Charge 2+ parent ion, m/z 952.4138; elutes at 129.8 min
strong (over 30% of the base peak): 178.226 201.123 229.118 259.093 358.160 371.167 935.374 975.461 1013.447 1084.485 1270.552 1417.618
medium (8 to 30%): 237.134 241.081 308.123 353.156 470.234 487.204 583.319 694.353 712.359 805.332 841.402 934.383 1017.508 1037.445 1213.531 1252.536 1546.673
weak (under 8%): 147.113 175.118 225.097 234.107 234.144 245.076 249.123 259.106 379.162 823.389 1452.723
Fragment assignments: y2+ +SQ at 234.107, y3+ +H at 371.167, y4+ +V at 470.234, y5+ +I at 583.319, y6+ +E at 712.359, y7+ +E at 841.402, y9+ +NE at 1084.485, y10+ +E at 1213.531, y11+ +G at 1270.552, y12+ +F at 1417.618, y13+ +E at 1546.673, b2+ +DL at 229.118, b3+ +E at 358.160, b4+ +E at 487.204, b8+ at 934.383, y3-H2O+ at 353.156, y6-H2O+ at 694.353, y7-H2O+ at 823.389, y11-H2O+ at 1252.536, a2+ at 201.123, HS internal at 225.097, VH internal at 237.134, EE-H2O internal at 241.081, EE internal at 259.093
Rank 1: DLEEFGENEEEIVHSQ
How sure: 0.99
Could also be: -
Modified residues: none | Molecular formula: C80H118N20O34 | Calculated mass: 1902.8119 Da | Matched intensity: 70% | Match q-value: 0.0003 | Observed mass: 1902.813 Da | Specificity: one end was not made by the enzyme | Stretches of unproven order: D1-L2, S15-Q16

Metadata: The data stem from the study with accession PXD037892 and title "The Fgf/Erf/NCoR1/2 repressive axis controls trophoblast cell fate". The sample comes from Mus musculus. Conditions of this sample: strain: TSGFP trophoblast stem cell line; material: trophoblast stem cells; genotype: Tbl1x-3xFlag overexpression; treatment: PD0325901; dose: 3 µM; extract: anti-FLAG co-immunoprecipitation of nuclear extract, on-bead digest; method: Orbitrap Fusion Lumos. Protein cleavage by trypsin. The method of fragmentation was HCD.